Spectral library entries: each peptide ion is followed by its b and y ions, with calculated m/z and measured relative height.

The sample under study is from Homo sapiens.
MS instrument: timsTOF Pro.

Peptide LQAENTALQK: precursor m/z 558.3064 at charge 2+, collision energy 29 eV
459.293 | 11 y4
560.340 | 93 y5
657.320 | 10 b6
674.383 | 43 y6
803.426 | 71 y7
841.441 | 52 b8
874.463 | 100 y8
969.500 | 21 b9

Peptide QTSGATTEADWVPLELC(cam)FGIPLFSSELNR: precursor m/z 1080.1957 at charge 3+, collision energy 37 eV
531.783 | 65 y9^2
770.385 | 51 y13^2
847.379 | 58 b9
852.421 | 62 y7
996.517 | 100 y17^2
1062.558 | 7 y9
1148.485 | 34 b11
1175.642 | 41 y10
1247.554 | 28 b12

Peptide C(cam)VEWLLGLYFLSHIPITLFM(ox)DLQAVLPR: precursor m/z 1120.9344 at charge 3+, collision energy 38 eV
272.172 | 62 y2
385.256 | 40 y3
389.149 | 54 b3
529.787 | 53 y9^2
555.361 | 87 y5
575.228 | 92 b4
659.863 | 100 y11^2
683.420 | 8 y6
688.312 | 41 b5
815.455 | 89 y14^2
971.518 | 84 b16^2
1058.566 | 50 y9
1205.635 | 74 y10
1280.703 | 73 y22^2
1281.634 | 72 b10

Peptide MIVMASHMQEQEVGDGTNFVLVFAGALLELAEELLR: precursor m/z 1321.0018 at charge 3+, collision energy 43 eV
288.203 | 55 y2
344.200 | 12 b3
401.287 | 6 y3
530.330 | 71 y4
659.372 | 53 y5
730.409 | 61 y6
843.493 | 32 y7
972.536 | 100 y8
1029.468 | 55 b9
1053.458 | 63 b19^2
1085.620 | 34 y9
1158.510 | 25 b10
1159.534 | 36 b21^2
1198.704 | 36 y10
1209.068 | 41 b22^2
1269.741 | 35 y11
1318.121 | 35 b24^2
1326.763 | 33 y12
1397.800 | 52 y13
1415.612 | 48 b12
1514.680 | 8 b13

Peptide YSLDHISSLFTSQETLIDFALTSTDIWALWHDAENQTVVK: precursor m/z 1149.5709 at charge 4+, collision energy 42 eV
574.356 | 62 y5
729.357 | 73 b6
804.881 | 100 b14^2
816.389 | 79 b7
888.479 | 39 y8
903.421 | 48 b8
968.489 | 61 b17^2
1016.505 | 41 b9
1026.002 | 94 b18^2
1107.545 | 96 y19^2
1164.087 | 71 y20^2
1199.605 | 75 y21^2
1326.644 | 68 y11
1387.195 | 42 y24^2

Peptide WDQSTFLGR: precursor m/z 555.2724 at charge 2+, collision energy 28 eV
232.140 | 27 y2
302.114 | 33 b2
345.224 | 58 y3
430.172 | 25 b3
492.293 | 100 y4
517.204 | 27 b4
593.341 | 36 y5
680.373 | 58 y6
808.431 | 69 y7
923.458 | 67 y8

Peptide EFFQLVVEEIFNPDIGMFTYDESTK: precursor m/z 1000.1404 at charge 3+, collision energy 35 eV
561.245 | 65 y9^2
579.262 | 47 y5
589.755 | 57 y10^2
665.329 | 7 b5
752.337 | 52 y13^2
764.398 | 44 b6
843.373 | 46 y7
863.466 | 47 b7
882.893 | 100 y15^2
990.441 | 67 y8
1121.551 | 30 b9
1178.503 | 34 y10
1234.635 | 32 b10
1495.747 | 43 b12

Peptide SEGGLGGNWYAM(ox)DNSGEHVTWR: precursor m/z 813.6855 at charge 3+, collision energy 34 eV
331.125 | 62 b4
444.209 | 65 b5
462.246 | 48 y3
486.238 | 55 y8^2
558.252 | 30 b7
600.773 | 84 y10^2
672.295 | 67 b8
698.373 | 50 y5
709.810 | 65 y12^2
791.341 | 35 y13^2
827.416 | 27 y6
884.381 | 100 y14^2
884.437 | 40 y7
941.402 | 52 y15^2
969.913 | 89 y16^2
998.424 | 54 y17^2
1054.966 | 40 y18^2
1083.477 | 50 y19^2

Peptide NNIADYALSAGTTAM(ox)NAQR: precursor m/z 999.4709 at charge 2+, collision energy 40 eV
303.178 | 52 y2
635.293 | 100 y5
762.342 | 59 b7
875.426 | 29 b8
1036.484 | 44 y10